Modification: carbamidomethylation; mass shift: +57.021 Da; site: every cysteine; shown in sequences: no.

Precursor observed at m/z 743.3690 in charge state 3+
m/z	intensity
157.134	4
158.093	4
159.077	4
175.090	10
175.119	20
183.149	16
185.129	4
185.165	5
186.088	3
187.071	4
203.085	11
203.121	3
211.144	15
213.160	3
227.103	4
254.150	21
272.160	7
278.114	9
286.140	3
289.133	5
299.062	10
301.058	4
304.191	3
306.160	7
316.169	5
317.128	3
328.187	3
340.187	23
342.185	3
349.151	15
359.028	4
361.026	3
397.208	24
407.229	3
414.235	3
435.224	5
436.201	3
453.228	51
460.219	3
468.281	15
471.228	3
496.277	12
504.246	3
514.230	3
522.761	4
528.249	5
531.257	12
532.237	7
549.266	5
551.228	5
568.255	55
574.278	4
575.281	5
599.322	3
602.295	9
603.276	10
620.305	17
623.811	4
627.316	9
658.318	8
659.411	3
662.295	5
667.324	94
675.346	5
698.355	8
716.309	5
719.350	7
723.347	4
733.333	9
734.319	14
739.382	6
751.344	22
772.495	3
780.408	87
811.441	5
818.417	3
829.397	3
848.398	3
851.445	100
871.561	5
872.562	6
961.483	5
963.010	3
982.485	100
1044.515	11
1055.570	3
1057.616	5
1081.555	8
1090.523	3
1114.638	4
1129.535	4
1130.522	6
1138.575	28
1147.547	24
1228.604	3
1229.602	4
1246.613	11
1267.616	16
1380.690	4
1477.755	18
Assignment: ASIYNAMPLEGVMALVDFMR
Reliability: high
PTMs: none
Chemical formula: C99H158N24O28S3
Monoisotopic mass: 2227.0840 Da
Error: +0.5 ppm
Backbone bonds with an ion: 18 of 19
Protein's organism: Cupriavidus necator
Fragment annotation: int AL-CO (157.134), y1-NH3 (158.093), b2 (159.077), int AM-CO (175.090), y1 (175.119), int PL-CO (183.149), int AL (185.129), int LV-CO (185.165), int NA (186.088), int EG (187.071), int AM (203.085), int PL (211.144), int LV (213.160), b3-H2O (254.150), b3 (272.160), int YN (278.114), int EGV (286.140), y2-NH3 (289.133), y2 (306.160), int MAL (316.169), int NAM (317.128), int LVD (328.187), int PLE (340.187), int MPL (342.185), int YNA (349.151), int PLEG (397.208), a4 (407.229), b4 (435.224), y3-NH3 (436.201), y3 (453.228), int MPLE (471.228), int PLEGV (496.277), b5-H2O (531.257), b5-NH3 (532.237), b5 (549.266), y4-NH3 (551.228), y4 (568.255), b6-H2O (602.295), b6-NH3 (603.276), b6 (620.305), int PLEGVM (627.316), y5 (667.324), a7 (723.347), b7-H2O (733.333), b7-NH3 (734.319), y13 2+ (739.382), b7 (751.344), y6 (780.408), b8 (848.398), y7 (851.445), b9 (961.483), y8 (982.485), y9 (1081.555), b10 (1090.523), b11-H2O (1129.535), b11-NH3 (1130.522), y10 (1138.575), b11 (1147.547), b12-H2O (1228.604), b12-H2O iso1 (1229.602), b12 (1246.613), y11 (1267.616), y12 (1380.690), y13 (1477.755)

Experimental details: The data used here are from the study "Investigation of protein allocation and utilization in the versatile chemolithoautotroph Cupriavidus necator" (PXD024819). Origin (species): Cupriavidus necator H16. Conditions of this sample: strain: H16 (DSM 428); genome: GCA_000009285.2; material: whole cells; setting: chemostat steady state; medium: minimal medium, ammonium limitation (fructose carbon source); dilution rate: 0.25 per hour. The protease used was trypsin. Acquisition: HCD on Q Exactive HF.